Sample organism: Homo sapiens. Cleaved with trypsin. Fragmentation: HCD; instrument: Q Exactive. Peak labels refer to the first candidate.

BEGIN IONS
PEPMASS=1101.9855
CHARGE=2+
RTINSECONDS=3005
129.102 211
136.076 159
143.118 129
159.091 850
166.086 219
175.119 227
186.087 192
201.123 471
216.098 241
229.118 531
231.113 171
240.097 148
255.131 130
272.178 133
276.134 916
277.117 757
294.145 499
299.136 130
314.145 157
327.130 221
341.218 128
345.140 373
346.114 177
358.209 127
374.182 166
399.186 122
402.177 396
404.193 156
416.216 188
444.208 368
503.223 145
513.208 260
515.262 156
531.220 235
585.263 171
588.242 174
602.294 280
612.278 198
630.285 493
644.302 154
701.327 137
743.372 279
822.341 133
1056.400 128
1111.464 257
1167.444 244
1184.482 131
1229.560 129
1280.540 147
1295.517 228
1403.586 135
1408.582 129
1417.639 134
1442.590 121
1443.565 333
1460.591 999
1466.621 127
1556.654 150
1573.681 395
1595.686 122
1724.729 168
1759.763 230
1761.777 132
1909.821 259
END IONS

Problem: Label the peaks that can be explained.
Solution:
166.086,y_1
294.145,y_2
1111.464,y_9
1403.586,y_11
1460.591,y_12
1573.681,y_13
1759.763,y_14
229.118,b_2
444.208,b_5
630.285,b_6
743.372,b_7
1229.560,b_11
1417.639,b_13
1724.729,b_15
1909.821,b_17
276.134,y_2-H2O
277.117,y_2-NH3
404.193,y_3-H2O
1442.590,y_12-H2O
1443.565,y_12-NH3
1556.654,y_13-NH3
612.278,b_6-H2O
201.123,a_2
416.216,a_5
602.294,a_6
186.087,GQ internal
216.098,SGA internal
314.145,GQQ internal
345.140,ESGA internal
402.177,SGAW internal
531.220,YEHT internal
136.076,imm. Y
159.091,imm. W

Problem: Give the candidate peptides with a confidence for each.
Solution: VESGAWIGYEHTSFC[Carbamidomethyl]GQQF (99%)

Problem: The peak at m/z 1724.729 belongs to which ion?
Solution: m/z 1724.729 = b_15; the first 15 residues (VESGAWIGYEHTSFC), charge 1+.